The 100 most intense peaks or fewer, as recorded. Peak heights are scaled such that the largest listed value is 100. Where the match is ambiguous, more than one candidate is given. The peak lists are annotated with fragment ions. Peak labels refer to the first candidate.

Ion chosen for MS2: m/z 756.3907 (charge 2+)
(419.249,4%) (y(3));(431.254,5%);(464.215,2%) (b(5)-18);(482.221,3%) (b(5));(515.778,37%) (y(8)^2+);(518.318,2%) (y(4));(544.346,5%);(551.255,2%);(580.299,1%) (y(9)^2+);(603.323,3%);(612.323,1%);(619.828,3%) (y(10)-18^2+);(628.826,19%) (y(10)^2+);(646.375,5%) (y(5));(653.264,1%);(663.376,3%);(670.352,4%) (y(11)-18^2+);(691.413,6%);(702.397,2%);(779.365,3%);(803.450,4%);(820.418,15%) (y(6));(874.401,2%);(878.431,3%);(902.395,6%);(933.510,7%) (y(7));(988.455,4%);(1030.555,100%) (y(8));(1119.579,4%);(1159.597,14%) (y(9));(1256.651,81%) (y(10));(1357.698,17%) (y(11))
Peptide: GPTPEPLC[Propionamide]QVMLR
Certainty: 90%
Molecular formula: C65H110N18O19S2
Mass error: +2.1 ppm
Intensity explained: 86%
Cleavages seen: 9 of 12
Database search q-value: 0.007

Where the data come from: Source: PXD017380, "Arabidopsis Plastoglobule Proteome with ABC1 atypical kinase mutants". Source species: Arabidopsis thaliana. Conditions of this sample: strain: Col-0; time: 2.5 weeks growth; medium: soil, 16 hour photoperiod. The digesting enzyme was trypsin. MS/MS acquired on Q Exactive.